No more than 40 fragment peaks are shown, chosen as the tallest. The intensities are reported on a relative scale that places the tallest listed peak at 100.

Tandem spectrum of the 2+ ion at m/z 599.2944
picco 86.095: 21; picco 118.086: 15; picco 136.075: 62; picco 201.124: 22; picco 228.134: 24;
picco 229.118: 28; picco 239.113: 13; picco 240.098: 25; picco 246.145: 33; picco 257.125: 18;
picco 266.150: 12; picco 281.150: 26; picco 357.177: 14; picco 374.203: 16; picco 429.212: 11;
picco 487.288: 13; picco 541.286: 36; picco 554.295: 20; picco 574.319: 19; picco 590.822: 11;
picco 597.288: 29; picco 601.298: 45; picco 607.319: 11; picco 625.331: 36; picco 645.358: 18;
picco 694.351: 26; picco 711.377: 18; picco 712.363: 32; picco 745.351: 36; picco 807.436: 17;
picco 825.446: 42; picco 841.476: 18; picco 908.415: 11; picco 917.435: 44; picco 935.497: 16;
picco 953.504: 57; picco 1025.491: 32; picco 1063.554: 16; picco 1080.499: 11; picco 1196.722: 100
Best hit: ATPPAYSTQYV
Conf.: highly likely, 90%
Modified residues: none; Theoretical neutral mass: 1196.5714 Da; Precursor error: +2.4 ppm; Matched intensity: 27%; Bonds covered: 4 of 10; Protein's organism: Homo sapiens; Precursor neutral mass: 1196.574 Da; Order not fixed by the main ion series: A1-T2, P3-Y6, S7-Q9
Fragment assignments:
| m/z | ion |
|---|---|
| 136.075 | imm. Y |
| 601.298 | b_6 |
| 917.435 | b_9 |
| 1025.491 | y_9 |
| 597.288 | y_5 |
| 281.150 | y_2 |
| 118.086 | y_1 |
| 266.150 | PPA internal |
| 1080.499 | b_10 |
| 429.212 | PPAY internal |
Likely co-fragmented peptide: QQTPVASIQQV/2 at m/z 599.83, with y_2 246.145, b_2 257.125, y_3 374.203, y_4 487.288, b_5 554.295, y_5 574.319, b_6 625.331, y_6 645.358, b_7 712.363, b_8 825.446, y_8 841.476, b_9 953.504

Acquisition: Sample species: Homo sapiens. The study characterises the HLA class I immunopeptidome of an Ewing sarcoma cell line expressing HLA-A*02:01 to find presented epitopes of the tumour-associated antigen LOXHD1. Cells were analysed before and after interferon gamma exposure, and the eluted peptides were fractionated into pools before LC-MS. The spectra come from peptides that were not subjected to protease digestion. These spectra were measured on Orbitrap Fusion.